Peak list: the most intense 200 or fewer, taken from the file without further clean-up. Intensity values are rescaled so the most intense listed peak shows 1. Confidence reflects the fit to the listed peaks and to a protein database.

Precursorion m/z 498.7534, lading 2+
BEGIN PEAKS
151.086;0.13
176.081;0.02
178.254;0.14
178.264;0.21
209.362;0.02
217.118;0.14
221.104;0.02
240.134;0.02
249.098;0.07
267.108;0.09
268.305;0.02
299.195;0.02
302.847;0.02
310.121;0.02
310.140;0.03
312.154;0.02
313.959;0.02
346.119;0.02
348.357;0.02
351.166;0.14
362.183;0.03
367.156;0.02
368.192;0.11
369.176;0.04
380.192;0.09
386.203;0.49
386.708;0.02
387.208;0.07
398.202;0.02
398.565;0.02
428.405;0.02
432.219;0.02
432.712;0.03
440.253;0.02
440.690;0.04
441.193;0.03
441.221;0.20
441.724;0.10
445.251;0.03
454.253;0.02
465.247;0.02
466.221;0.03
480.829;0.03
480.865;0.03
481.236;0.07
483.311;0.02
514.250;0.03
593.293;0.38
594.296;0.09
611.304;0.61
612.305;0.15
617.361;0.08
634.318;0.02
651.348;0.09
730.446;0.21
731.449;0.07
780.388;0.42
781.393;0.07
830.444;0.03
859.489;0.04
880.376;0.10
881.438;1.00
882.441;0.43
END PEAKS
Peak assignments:
- 217.12: y(2)
- 240.13: b(2)-18
- 368.19: b(3)-18
- 369.18: b(3)-17
- 386.20: b(3)
- 387.21: b(3) isotope
- 432.22: b(8)-18^2
- 432.71: b(8)-17^2
- 441.22: b(8)^2
- 441.72: b(8)^2 isotope
- 465.25: b(4)-18
- 514.25: y(5)
- 593.29: y(6)-18
- 594.30: y(6)-18 isotope
- 611.30: y(6)
- 612.31: y(6) isotope
- 634.32: b(6)-17
- 651.35: b(6)
- 780.39: b(7)
- 781.39: b(7) isotope
- 881.44: b(8)
- 882.44: b(8) isotope
Ranking:
- KEQPPAETP - 99%
Mods: none | Monoisotopic mass: 995.4924 Da | Bonds covered: 5 of 8 | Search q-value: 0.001 | From protein: MAP7 domain-containing protein 1 (MAP7D1, Q3KQU3) | Location: 560-568 | Measured neutral mass: 995.492 Da | Stretches of unproven order: K1-Q3, P5-A6

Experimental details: Organism of origin: Homo sapiens. Sample details: material: brain tumor tissue; clinical group: medulloblastoma; extract: HLA class I immunoprecipitation (W6/32). No protease digestion was performed before the peptides were measured. Run on Orbitrap Fusion Lumos, fragmented with CID.